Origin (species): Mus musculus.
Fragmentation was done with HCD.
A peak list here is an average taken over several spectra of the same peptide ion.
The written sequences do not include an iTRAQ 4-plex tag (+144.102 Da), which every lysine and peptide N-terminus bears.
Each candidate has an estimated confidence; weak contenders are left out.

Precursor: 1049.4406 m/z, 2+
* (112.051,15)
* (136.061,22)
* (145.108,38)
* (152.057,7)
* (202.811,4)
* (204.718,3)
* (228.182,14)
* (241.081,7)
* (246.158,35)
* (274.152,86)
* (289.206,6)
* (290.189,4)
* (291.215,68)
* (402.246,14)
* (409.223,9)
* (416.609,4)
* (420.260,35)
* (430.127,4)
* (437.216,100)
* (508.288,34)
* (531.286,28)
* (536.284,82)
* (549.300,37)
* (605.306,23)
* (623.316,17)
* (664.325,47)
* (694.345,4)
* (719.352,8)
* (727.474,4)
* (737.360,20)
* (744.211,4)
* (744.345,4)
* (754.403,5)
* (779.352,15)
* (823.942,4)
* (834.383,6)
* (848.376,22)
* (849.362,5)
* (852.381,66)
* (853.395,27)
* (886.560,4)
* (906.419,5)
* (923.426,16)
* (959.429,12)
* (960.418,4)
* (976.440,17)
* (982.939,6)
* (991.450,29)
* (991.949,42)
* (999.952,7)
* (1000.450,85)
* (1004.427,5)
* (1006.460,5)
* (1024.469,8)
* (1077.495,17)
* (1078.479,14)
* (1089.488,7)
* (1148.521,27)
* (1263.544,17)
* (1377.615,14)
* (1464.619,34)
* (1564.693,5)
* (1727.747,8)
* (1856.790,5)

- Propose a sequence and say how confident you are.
  EYVSNDATQS[Phospho]DDEEK
Probability correct: 99%
Alternatives: none in contention

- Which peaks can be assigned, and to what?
  145.108 is whole tag | 246.158 is a1 | 274.152 is b1 | 291.215 is y1 | 402.246 is y2-H2O | 409.223 is a2 | 420.260 is y2 | 437.216 is b2 | 508.288 is a3 | 531.286 is y3-H2O | 536.284 is b3 | 549.300 is y3 | 605.306 is b4-H2O | 623.316 is b4 | 664.325 is y4 | 719.352 is b5-H2O | 737.360 is b5 | 779.352 is y5 | 834.383 is b6-H2O | 848.376 is y6-H3PO4 | 852.381 is b6 | 853.395 is b6+i | 923.426 is b7 | 976.440 is y7-H3PO4 | 1000.450 is precursor-H3PO4^2 | 1006.460 is b8-H2O | 1024.469 is b8 | 1148.521 is y9-H3PO4 | 1263.544 is y10-H3PO4 | 1464.619 is y12-H3PO4

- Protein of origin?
  WD repeat-containing protein 44 (Wdr44, Q6NVE8), residues 396 to 410.

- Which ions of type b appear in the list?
  b1, b2, b3, b4, b5, b6, b7 and b8.